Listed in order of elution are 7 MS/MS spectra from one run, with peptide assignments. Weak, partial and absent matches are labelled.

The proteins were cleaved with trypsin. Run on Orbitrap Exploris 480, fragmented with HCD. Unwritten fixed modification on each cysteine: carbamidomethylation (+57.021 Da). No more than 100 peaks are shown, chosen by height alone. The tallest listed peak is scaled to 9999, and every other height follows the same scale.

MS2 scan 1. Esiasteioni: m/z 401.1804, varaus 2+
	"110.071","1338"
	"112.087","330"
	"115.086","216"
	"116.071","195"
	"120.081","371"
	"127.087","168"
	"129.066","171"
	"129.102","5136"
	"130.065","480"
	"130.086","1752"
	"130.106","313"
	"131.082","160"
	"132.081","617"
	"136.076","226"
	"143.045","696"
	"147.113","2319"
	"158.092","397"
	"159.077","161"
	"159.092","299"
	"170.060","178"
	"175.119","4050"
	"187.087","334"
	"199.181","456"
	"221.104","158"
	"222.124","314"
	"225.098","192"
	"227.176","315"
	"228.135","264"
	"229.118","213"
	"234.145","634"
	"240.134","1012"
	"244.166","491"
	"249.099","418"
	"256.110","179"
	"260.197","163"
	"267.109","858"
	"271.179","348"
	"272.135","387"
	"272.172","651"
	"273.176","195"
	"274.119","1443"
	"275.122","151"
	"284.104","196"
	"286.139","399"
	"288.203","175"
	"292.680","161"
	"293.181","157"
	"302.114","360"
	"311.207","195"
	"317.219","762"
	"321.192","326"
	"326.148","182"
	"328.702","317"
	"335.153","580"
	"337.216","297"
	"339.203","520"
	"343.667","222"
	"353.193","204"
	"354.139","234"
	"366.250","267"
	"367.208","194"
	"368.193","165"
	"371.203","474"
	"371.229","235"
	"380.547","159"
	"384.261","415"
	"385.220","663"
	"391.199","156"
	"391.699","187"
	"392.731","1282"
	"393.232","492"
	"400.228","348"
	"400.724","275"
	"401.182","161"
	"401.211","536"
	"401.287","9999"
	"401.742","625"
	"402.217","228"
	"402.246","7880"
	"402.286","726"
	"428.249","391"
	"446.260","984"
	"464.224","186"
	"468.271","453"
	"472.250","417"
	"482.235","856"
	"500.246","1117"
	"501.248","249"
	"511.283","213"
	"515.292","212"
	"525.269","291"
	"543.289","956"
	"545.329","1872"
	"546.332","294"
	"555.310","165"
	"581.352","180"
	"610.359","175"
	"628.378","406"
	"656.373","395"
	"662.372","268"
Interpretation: no reliable match

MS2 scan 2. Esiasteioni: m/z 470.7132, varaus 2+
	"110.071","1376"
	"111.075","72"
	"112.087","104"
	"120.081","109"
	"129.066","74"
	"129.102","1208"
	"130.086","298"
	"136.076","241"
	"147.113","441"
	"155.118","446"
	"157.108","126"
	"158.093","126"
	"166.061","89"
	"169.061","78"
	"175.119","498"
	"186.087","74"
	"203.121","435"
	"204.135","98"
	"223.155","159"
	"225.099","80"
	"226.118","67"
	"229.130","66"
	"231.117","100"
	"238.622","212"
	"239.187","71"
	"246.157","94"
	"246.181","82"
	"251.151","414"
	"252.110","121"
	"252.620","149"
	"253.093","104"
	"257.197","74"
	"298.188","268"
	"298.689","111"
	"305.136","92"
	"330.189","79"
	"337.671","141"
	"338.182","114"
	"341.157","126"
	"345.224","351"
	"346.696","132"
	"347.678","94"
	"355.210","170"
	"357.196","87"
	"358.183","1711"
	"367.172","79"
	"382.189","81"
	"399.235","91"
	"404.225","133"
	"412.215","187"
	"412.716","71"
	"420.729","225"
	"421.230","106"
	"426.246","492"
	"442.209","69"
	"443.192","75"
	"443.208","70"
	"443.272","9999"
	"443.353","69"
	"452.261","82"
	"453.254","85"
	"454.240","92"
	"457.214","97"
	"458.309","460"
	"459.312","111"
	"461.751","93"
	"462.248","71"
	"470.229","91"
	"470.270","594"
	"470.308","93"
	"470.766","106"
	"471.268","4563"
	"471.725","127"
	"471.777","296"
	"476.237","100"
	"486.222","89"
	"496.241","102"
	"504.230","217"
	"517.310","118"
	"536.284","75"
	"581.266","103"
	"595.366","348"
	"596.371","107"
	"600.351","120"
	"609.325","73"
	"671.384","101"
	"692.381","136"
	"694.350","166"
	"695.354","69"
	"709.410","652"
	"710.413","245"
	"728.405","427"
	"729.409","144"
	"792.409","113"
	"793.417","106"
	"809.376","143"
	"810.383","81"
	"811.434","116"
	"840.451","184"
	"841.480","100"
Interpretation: not identified
Some peaks fit a peptide that may have been co-isolated: VMNHIVAR/2 at m/z 470.26, with 175.119: y(1), 231.117: b(2), 246.157: y(2), 345.224: y(3), 458.309: y(4), 595.366: y(5), 709.410: y(6), 840.451: y(7)

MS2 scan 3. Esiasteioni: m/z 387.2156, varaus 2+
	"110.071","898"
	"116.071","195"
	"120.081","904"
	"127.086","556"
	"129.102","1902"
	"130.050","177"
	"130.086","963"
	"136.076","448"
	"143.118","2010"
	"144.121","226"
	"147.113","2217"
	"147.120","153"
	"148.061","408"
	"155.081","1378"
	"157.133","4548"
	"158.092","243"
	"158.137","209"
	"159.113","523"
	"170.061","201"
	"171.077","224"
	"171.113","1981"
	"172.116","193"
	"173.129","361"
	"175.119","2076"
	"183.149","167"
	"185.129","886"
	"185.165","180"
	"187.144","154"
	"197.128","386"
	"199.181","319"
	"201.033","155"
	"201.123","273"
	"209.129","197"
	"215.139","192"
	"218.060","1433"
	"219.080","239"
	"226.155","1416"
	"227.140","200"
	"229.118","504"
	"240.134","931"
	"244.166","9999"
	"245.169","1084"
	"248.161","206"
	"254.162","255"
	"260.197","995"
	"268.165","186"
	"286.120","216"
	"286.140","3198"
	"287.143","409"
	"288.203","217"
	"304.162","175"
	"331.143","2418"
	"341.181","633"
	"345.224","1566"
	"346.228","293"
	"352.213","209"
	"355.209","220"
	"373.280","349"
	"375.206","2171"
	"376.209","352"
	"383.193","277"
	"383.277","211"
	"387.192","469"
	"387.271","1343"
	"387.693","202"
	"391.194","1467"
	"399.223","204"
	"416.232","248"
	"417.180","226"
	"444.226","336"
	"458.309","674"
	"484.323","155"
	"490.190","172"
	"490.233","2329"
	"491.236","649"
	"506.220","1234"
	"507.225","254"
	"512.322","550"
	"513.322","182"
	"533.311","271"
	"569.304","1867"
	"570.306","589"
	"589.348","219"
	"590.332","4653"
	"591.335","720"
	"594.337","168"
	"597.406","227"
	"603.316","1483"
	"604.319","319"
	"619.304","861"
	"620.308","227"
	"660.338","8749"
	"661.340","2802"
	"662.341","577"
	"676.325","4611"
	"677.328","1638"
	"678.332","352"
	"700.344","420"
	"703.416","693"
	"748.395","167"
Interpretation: LGIDMPK (0.98)
Chemical formula: C34H60N8O10S
Order not fixed by the main ion series: none
Annotation: 244.166: y(2), 660.338: y(6), 286.140: int. GID, 661.340: y(6) isotope, 490.233: y(4), 147.113: y(1), 375.206: y(3), 143.118: a(2), 171.113: b(2), 129.102: y(1)-H2O, 603.316: y(5), 226.155: y(2)-H2O, 245.169: y(2) isotope, 130.086: y(1)-NH3, 491.236: y(4) isotope, 662.341: y(6) 2nd isotope, 287.143: int. GID isotope, 376.209: y(3) isotope, 604.319: y(5) isotope, 417.180: int. GIDM, 144.121: a(2) isotope, 399.223: b(4), 227.140: y(2)-NH3, 172.116: b(2) isotope

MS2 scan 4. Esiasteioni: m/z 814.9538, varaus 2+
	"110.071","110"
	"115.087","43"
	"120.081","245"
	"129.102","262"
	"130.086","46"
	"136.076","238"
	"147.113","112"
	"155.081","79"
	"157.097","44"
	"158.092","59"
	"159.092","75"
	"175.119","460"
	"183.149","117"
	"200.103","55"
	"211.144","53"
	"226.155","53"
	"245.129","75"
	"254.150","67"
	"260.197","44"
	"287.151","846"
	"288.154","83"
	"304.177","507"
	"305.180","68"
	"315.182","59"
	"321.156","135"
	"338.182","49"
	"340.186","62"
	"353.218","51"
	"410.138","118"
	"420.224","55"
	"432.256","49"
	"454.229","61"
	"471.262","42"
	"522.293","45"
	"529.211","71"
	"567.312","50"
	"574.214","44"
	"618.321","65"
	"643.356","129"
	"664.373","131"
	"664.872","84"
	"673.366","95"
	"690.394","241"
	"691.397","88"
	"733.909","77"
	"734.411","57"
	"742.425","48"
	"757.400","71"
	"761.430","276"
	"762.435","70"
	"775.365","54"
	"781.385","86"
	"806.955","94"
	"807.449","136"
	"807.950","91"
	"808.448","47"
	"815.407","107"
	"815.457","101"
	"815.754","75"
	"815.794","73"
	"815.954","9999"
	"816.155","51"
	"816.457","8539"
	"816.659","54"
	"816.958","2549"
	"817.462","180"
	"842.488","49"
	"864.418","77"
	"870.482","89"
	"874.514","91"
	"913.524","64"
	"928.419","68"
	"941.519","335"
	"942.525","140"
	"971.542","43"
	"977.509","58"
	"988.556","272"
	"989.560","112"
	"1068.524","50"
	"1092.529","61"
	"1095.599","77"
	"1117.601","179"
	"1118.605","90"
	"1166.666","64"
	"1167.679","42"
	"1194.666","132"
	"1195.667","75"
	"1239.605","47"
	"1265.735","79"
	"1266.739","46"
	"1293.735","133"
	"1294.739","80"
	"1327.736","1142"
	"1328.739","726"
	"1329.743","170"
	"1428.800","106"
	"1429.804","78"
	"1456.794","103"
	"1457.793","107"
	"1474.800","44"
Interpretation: unassigned

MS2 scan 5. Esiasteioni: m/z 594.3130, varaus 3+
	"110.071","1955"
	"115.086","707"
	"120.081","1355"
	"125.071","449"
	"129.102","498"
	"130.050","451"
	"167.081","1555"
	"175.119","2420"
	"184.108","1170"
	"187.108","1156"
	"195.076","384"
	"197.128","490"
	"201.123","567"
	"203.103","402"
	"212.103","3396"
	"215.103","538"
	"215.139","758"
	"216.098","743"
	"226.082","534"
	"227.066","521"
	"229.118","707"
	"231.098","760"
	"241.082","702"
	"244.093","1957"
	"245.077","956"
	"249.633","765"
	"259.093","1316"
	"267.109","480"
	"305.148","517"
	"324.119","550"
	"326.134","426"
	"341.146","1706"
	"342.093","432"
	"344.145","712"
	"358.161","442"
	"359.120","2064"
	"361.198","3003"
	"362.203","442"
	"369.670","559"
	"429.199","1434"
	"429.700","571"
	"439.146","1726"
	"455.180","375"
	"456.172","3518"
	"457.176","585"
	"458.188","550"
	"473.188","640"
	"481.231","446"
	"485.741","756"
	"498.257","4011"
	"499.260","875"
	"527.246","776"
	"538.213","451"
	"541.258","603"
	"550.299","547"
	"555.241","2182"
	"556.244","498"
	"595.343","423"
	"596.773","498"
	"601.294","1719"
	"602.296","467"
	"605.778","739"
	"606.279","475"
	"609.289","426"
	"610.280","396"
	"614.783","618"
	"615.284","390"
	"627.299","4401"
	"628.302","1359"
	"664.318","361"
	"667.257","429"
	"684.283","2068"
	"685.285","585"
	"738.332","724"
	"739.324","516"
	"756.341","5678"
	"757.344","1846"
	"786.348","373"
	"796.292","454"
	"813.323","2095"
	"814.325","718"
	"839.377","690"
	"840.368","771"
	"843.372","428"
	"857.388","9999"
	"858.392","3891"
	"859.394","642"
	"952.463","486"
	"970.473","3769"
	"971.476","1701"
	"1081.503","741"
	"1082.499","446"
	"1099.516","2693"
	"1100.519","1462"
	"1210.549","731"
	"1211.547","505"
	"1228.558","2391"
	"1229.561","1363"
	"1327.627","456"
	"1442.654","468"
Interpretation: unknown

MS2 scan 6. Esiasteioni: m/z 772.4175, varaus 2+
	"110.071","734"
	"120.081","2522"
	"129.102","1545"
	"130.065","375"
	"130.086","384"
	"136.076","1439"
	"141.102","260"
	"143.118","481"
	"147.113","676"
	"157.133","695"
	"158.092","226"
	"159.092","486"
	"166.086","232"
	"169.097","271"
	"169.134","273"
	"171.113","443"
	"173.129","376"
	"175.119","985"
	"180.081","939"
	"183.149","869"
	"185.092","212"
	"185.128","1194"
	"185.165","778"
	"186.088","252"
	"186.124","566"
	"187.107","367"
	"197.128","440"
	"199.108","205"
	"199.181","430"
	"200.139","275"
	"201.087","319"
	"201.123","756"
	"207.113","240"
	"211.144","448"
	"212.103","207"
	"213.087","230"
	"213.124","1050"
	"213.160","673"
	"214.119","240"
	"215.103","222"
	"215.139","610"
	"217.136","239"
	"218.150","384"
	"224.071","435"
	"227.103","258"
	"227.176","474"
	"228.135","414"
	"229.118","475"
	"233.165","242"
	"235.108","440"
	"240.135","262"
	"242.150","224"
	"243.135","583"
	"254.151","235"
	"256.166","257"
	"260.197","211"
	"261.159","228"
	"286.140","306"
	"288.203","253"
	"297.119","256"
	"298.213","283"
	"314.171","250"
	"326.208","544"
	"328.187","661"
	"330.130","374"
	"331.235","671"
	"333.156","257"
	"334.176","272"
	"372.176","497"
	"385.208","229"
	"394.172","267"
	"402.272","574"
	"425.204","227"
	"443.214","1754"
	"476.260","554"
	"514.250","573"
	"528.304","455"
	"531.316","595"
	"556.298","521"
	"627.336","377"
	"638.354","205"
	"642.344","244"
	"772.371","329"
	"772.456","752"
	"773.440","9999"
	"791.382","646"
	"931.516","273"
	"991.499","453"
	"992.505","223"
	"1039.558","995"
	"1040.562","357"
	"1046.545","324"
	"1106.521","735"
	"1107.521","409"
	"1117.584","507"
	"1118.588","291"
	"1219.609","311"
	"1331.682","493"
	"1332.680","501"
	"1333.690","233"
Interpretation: LVDVADNWLMLVR (0.80)
Annotation: 175.119: y(1), 185.165: a(2), 213.160: b(2), 328.187: b(3), 1117.584: y(9), 1332.680: y(11) isotope, 1331.682: y(11), 159.092: Imm-W, 1046.545: y(8), 1118.588: y(9) isotope, 931.516: y(7), 1333.690: y(11) 2nd isotope, 158.092: y(1)-NH3

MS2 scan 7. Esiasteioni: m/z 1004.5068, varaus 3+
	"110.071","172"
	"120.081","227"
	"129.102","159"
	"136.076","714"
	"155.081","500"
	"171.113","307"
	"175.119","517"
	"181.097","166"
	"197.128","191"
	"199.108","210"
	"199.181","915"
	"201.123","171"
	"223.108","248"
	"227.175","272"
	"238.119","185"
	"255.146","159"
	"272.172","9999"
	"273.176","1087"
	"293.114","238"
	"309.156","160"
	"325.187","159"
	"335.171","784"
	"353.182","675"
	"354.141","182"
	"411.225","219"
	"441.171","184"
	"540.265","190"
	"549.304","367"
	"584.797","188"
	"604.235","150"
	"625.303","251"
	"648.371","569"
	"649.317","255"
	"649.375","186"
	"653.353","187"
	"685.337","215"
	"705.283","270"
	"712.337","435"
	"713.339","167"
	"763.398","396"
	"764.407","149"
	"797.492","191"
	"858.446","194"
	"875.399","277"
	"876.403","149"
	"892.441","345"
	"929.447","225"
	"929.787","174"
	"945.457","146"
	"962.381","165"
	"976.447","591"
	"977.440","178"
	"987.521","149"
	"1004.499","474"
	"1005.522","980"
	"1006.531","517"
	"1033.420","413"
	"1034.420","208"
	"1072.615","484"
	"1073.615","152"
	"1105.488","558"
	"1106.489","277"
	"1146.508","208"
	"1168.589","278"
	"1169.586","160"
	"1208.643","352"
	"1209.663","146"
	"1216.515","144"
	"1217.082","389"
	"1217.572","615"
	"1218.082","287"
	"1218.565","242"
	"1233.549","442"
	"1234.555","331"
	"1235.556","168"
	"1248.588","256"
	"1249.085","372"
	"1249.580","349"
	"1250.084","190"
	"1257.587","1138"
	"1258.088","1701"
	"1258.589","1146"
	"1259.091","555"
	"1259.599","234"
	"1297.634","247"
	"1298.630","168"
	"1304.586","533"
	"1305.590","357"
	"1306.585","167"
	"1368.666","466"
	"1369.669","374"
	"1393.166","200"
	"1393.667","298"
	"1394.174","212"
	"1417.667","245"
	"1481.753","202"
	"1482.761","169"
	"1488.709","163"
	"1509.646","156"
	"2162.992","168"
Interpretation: unidentified